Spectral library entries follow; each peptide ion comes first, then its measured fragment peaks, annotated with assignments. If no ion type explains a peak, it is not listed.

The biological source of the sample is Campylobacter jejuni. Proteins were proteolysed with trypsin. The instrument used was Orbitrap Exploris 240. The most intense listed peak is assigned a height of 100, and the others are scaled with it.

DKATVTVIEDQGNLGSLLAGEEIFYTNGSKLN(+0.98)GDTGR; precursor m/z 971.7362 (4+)
226.119	13	b2-H2O
244.128	13	b2
316.114	30	int GEE
333.188	84	y3
387.151	25	int AGEE
429.199	14	int GEEI
497.272	23	b5-H2O
505.237	100	y5
515.283	40	b5
598.318	17	b6-H2O
616.330	22	b6
620.263	68	y6
686.339	16	b13++
697.389	34	b7-H2O
715.399	69	b7
733.347	30	y7
742.883	22	b14++
743.383	24	b14++ isotope
805.905	14	b16-H2O++
810.473	13	b8-H2O
828.482	46	b8
861.446	13	y8
948.474	12	y9
957.528	22	b9
979.958	16	y18++
1005.497	95	y10
1015.477	18	y19++
1119.541	14	y11
1200.603	24	b11
1220.590	13	y12
1257.629	26	b12
1371.675	27	b13
How sure: 99%